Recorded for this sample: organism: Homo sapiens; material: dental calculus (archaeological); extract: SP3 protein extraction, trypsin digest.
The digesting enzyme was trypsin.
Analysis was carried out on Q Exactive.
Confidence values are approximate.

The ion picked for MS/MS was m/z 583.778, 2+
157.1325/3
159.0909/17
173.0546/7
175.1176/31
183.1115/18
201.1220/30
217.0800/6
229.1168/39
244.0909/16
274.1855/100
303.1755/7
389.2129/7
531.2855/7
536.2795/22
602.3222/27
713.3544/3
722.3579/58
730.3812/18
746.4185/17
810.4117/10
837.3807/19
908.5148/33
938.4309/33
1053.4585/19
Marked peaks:
175.1176 y1
274.1855 y2
389.2129 y3
536.2795 y4
722.3579 y5
837.3807 y6
938.4309 y7
1053.4585 y8
229.1168 b2
201.1220 a2
217.0800 int(DT)
159.0909 Imm-W
Top candidate: LDTDWFDVR
Est. probability: 99%
Modified residues: none; Molecular formula: C53H75N13O17; Calculated monoisotopic mass: 1165.5404 Da; Backbone bonds with an ion: 8 of 8; Observed mass: 1165.541 Da; Residues whose order the peaks leave open: none